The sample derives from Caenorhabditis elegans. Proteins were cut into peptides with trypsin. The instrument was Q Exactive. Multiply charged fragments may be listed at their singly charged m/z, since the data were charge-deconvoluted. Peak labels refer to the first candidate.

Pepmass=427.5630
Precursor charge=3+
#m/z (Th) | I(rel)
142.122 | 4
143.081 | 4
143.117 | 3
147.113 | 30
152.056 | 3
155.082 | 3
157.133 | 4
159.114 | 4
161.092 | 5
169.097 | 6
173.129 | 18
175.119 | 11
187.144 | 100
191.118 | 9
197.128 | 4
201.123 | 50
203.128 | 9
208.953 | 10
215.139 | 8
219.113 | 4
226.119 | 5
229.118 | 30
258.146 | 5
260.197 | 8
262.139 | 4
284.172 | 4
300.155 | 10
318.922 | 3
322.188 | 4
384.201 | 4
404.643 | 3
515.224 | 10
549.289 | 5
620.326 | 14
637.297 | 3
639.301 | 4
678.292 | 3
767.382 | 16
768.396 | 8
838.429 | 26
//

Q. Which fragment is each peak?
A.
a2	187.14
internal ID-CO	201.12
internal ID	229.12
y1	147.11
y7	838.43
y5	620.33
internal DLA	300.16
internal AF-CO	191.12
b2	215.14
y4	549.29
y6 2+	384.20
y2	284.17
internal AF	219.11
b2-H2O	197.13

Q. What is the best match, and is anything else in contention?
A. {"TIDLAFAQHHK": 0.99}

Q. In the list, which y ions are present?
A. y1, y2, y4, y5, y6 and y7.

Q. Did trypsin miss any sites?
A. Missed cleavages: none.

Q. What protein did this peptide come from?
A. FHA domain-containing protein (edc-4, A0A8S4QCB9), residues 115 to 125.

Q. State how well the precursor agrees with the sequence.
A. That is an error of -0.1 ppm, since the calculated m/z is 427.5630.